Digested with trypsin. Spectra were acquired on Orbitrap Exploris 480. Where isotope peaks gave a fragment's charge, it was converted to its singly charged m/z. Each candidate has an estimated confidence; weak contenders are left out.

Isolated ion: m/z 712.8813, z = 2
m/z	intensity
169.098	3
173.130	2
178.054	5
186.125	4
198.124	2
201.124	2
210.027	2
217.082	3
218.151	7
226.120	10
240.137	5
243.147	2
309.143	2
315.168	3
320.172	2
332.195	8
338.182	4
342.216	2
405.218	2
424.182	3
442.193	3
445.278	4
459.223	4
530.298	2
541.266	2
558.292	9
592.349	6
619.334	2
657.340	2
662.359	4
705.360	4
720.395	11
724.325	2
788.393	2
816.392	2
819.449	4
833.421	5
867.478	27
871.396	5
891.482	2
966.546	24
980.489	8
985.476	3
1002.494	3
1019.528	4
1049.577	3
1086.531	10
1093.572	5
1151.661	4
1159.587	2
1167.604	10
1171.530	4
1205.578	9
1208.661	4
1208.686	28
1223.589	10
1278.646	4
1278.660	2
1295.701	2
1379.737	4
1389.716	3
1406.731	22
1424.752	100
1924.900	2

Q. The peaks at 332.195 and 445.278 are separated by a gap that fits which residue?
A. The spacing comes out at 113.083. That corresponds to leucine or isoleucine (L/I), residue mass 113.084.

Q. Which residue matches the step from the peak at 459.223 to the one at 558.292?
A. The gap comes to 99.069. The residue that fits is valine (V), residue mass 99.068.

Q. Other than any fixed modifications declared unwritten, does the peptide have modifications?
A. Yes, it bears carbamidomethylation on K4.

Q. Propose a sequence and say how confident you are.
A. TDGK(cam)VFQFLNAK 0.90

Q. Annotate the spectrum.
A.
ion	m/z
precursor	1424.752
y10	1208.686
y7	867.478
y8	966.546
b5	558.292
y3	332.195
b8	980.489
y2	218.151
y5	592.349
b7	833.421
b9	1093.572
y11++	662.359
y4	445.278
y9	1151.661
b6	705.360
b4	459.223
b11	1278.646
b4-NH3	442.193
y3-NH3	315.168
b2	217.082
b7-NH3	816.392
b5-NH3	541.266
int(GK(cam)V)	342.216
y2-NH3	201.124
a5	530.298

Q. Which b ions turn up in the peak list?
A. b2, b4, b5, b6, b7, b8, b9 and b11.